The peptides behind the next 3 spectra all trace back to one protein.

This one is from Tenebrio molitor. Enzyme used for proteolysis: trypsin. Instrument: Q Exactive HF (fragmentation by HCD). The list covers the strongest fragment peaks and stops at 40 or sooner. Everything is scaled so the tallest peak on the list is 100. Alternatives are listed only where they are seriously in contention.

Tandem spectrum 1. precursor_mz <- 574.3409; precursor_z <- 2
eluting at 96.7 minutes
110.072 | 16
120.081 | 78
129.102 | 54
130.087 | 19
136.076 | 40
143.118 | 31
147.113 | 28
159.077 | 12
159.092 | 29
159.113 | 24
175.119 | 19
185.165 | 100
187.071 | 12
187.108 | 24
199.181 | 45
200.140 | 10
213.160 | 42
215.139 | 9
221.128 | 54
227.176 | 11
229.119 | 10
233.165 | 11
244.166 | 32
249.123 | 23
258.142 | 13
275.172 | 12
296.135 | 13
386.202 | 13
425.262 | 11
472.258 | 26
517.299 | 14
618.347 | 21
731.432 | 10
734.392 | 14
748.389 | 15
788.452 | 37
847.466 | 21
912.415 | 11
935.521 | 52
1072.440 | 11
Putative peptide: VLFGLTLEQK (confidence 99%)
Interpreted peaks: {"imm. F": 120.081, "y1-18": 129.102, "y1-17": 130.087, "y1": 147.113, "a2": 185.165, "b2": 213.160, "internal LT": 215.139, "y2-17": 258.142, "y2": 275.172, "y3-18": 386.202, "y4": 517.299, "y5": 618.347, "y6": 731.432, "y7": 788.452, "y8": 935.521}

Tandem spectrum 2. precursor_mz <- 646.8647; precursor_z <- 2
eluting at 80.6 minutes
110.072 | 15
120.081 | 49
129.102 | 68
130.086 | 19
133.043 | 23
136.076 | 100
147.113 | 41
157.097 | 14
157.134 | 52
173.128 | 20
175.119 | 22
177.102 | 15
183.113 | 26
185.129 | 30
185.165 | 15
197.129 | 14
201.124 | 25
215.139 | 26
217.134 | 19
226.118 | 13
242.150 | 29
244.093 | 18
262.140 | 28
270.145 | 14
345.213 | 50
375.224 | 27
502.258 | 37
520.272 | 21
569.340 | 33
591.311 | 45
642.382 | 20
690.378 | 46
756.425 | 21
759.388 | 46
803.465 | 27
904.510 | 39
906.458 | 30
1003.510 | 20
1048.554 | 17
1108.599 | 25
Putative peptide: ALGFTLVASGGTAK (confidence 99%)
Interpreted peaks: {"imm. F": 120.081, "y1-18": 129.102, "y1-17": 130.086, "y1": 147.113, "a2": 157.134, "b2": 185.129, "internal TL-18": 197.129, "y2-17": 201.124, "internal TL": 215.139, "b3": 242.150, "y6-18": 502.258, "y6": 520.272, "y7": 591.311, "y8": 690.378, "y9": 803.465, "y10": 904.510, "y12": 1108.599}
Further peaks fit a co-eluting peptide: LSSPFGDELPTK/2 at m/z 645.83, with y3 345.213, y7 759.388, y8 906.458, y9 1003.510

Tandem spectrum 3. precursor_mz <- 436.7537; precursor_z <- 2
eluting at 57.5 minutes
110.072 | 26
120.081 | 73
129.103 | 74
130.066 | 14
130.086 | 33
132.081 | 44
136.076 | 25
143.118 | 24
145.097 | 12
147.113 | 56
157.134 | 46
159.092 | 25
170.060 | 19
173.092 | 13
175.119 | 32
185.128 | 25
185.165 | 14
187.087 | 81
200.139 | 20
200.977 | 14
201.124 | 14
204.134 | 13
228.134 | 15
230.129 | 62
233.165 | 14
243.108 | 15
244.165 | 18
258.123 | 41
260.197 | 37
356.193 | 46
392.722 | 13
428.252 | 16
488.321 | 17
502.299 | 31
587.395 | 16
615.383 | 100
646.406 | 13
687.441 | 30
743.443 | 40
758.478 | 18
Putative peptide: AWLNQLK (confidence 95%)
Interpreted peaks: {"y1-18": 129.103, "y1-17": 130.086, "y1": 147.113, "imm. W": 159.092, "a2": 230.129, "b2": 258.123, "y2": 260.197, "internal LNQ": 356.193, "y6-17^2": 392.722, "y4": 502.299, "y5": 615.383}

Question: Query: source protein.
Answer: Bifunctional purine biosynthesis protein ATIC (GEV33_013507, A0A8J6H7R5).